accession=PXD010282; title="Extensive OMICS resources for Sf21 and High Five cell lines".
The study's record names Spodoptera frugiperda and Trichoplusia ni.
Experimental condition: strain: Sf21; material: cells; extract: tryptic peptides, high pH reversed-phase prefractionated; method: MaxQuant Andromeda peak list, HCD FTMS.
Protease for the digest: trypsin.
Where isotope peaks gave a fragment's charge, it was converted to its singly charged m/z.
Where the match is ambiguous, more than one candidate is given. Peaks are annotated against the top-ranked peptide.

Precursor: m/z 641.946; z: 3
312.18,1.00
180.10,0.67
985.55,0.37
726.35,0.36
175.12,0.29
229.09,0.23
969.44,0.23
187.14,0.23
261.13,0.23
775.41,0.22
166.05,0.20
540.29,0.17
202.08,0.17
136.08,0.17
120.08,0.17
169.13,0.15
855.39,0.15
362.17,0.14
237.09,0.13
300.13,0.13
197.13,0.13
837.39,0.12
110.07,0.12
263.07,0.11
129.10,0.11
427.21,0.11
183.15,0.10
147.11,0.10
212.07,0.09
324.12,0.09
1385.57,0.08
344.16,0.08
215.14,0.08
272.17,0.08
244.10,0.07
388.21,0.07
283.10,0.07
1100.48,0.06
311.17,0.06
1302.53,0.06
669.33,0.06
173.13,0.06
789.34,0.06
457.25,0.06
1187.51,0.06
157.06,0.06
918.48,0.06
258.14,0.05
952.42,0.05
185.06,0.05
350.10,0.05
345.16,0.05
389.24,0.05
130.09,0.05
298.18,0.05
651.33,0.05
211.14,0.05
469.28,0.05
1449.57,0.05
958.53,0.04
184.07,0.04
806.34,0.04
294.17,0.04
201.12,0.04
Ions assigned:
175.12	y1 +R
312.18	y2 +H
427.21	y3 +D
540.29	y4 +L
669.33	y5 +E
726.35	y6 +G
855.39	y7 +E
969.44	y8 +N
1100.48	y9 +M
1187.51	y10 +S
1302.53	y11 +D
1449.57	y12 +M(ox)
261.13	b2 +LM(ox)
362.17	b3 +T
294.17	y2-H2O
837.39	y7-H2O
952.42	y8-NH3
1385.57	y12-CH4SO
197.13	b2-CH4SO
298.18	b3-CH4SO
344.16	b3-H2O
457.25	b4-H2O
806.34	b7-H2O
187.14	internal TI-CO
215.14	internal TI
263.07	internal M(ox)D
350.10	internal M(ox)DS
110.07	imm(H)
Possible identities: {"LM(ox)TIM(ox)DSMNEGELDHR": "99%"}
Modifications: oxidation on M2 and oxidation on M5
Share of listed intensity explained: 50%
Bonds covered: 14 of 15
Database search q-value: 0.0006
Order not fixed by the main ion series: L1-M2